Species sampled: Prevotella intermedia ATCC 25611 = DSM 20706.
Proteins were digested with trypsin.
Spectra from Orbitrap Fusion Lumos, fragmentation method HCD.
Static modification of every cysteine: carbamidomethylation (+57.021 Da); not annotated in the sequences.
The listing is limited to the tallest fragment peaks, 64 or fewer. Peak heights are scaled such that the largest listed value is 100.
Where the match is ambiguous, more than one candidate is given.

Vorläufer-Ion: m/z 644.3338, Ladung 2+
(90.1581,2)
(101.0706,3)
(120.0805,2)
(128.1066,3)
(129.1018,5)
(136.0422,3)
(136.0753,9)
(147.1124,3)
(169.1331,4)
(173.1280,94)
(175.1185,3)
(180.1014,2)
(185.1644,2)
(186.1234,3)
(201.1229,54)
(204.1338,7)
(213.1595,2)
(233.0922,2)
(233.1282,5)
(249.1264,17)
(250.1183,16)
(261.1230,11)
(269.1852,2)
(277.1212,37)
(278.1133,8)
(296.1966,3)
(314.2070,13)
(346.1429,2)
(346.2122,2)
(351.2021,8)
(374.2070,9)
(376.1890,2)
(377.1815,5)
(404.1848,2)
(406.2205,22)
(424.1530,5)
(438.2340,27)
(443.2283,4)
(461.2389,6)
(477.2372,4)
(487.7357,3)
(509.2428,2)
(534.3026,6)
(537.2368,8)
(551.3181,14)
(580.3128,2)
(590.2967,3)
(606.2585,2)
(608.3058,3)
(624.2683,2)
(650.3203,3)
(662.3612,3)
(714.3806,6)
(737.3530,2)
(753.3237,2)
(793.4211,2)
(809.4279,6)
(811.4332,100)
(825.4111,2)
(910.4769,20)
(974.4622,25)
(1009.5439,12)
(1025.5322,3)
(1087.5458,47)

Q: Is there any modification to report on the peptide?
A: Yep: dioxidation on M4.

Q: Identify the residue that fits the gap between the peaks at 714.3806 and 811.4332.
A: Difference 97.0526, in line with proline (P) (residue mass 97.0528).

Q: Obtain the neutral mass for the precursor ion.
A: Evaluating 2 × (m/z − 1.00728) gives 1286.653 Da.

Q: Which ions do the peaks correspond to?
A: 147.1124 (y1 +K); 204.1338 (y2 +G); 351.2021 (y3 +F); 438.2340 (y4 +S); 551.3181 (y5 +I); 714.3806 (y6 +Y); 811.4332 (y7 +P); 406.2205 (y7²⁺); 974.4622 (y8 +M[Dioxidation]); 487.7357 (y8²⁺); 1087.5458 (y9 +L); 201.1229 (b2 +TV); 314.2070 (b3 +L); 477.2372 (b4 +M[Dioxidation]); 737.3530 (b6 +PY); 129.1018 (y1-H2O); 186.1234 (y2-H2O); 793.4211 (y7-H2O); 296.1966 (b3-H2O); 173.1280 (a2); 185.1644 (int(VL-CO)); 213.1595 (int(VL)); 233.1282 (int(PY-CO)); 249.1264 (int(LM[Dioxidation]-CO)); 261.1230 (int(PY)); 277.1212 (int(LM[Dioxidation])); 374.2070 (int(PYI)); 376.1890 (int(VLM[Dioxidation])); 424.1530 (int(M[Dioxidation]PY)); 461.2389 (int(PYIS)); 537.2368 (int(LM[Dioxidation]PY)); 608.3058 (int(PYISF)); 120.0805 (immonium F); 136.0753 (immonium Y)

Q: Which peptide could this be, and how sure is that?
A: TVLM[Dioxidation]PYISFGK
Estimated confidence: fairly high
Could also be: -

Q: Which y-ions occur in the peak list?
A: y1, y2, y3, y4, y5, y6, y7, y8 and y9.

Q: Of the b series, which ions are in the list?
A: b2, b3, b4 and b6.

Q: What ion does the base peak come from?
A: The ion at m/z 811.4332 is y7, corresponding to the last 7 residues (PYISFGK), charge 1+.

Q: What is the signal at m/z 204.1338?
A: Assignment for m/z 204.1338: y2, i.e. the last 2 residues (GK), charge 1+.